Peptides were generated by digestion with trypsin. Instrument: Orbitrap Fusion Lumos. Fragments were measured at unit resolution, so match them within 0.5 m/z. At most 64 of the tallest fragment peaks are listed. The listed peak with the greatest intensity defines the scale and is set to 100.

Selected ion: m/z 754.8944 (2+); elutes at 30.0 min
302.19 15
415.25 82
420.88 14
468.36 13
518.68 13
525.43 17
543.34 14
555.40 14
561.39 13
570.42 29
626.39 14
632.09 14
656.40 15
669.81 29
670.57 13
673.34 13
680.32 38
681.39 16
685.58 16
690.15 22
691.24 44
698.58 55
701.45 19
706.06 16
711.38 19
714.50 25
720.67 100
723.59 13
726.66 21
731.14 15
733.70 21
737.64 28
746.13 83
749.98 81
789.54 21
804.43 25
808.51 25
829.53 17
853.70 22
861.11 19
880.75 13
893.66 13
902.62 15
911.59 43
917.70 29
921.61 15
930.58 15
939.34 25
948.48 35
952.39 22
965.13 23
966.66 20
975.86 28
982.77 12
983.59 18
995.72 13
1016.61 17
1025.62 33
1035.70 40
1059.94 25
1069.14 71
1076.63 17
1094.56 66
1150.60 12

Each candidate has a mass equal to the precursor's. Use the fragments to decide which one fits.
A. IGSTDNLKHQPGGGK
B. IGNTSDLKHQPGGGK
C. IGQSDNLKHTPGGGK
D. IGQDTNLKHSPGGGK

The answer is A. Matches among the b and y ions: 15 for A, 13 for B, 5 for C and 6 for D.

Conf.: very high
Marked peaks:
415.25: y5
543.34: y6
680.32: y7
808.51: y8
921.61: y9
1035.70: y10
1150.60: y11
626.39: y12^2+
669.81: y13^2+
698.58: y14^2+
701.45: b7
829.53: b8
966.66: b9
1094.56: b10
948.48: b9-H2O
1076.63: b10-H2O
746.13: precursor-H2O^2+
681.39: y7 13C